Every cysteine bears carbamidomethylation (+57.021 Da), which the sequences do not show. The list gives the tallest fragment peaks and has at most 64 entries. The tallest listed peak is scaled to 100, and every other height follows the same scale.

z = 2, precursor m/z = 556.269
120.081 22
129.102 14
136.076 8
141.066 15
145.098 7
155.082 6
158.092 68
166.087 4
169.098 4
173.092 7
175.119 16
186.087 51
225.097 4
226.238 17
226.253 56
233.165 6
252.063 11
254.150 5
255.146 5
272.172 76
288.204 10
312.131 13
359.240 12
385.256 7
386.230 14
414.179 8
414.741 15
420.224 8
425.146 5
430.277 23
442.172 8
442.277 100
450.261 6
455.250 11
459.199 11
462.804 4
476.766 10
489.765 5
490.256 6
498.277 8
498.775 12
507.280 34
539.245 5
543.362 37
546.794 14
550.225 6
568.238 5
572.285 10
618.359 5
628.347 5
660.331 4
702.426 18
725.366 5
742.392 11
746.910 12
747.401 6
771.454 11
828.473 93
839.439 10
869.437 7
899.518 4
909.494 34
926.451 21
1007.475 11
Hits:
* NAGS(ph)FIGIPR [99%]
Calculated monoisotopic mass: 1110.5223 Da; Bond coverage: 7 of 9; Precursor neutral mass: 1110.523 Da; Order not shown by the fragments: N1-A2, F5-I6
Labelled peaks: y_1 at 175.119; y_2 at 272.172; y_3 at 385.256; y_4 at 442.277; y_6 at 702.426; y_7 at 869.437; y_8 at 926.451; b_2 at 186.087; y_2-NH3 at 255.146; y_7-H3PO4 at 771.454; y_7-H3PO4++ at 386.230; y_8-H3PO4 at 828.473; y_8-H3PO4++ at 414.741; y_9-H3PO4 at 899.518; y_9-H3PO4++ at 450.261; b_3-H2O at 225.097; b_4-H3PO4 at 312.131; b_5-H3PO4 at 459.199; b_6-H3PO4 at 572.285; b_8-H3PO4 at 742.392; b_9-H3PO4 at 839.439; a_2 at 158.092; precursor-H3PO4++ at 507.280; imm(F) at 120.081

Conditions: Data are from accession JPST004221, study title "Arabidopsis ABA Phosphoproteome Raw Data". Source organism: Arabidopsis thaliana. Conditions of this sample: strain: Col-0; genotype: wild type; material: shoot; treatment: abscisic acid (ABA); dose: 50 µM; time: 90 min; extract: phosphopeptide enrichment (HAMMOC). The peptides result from digestion with trypsin. The peptide ions were fragmented by HCD; the mass spectrometer was Q Exactive.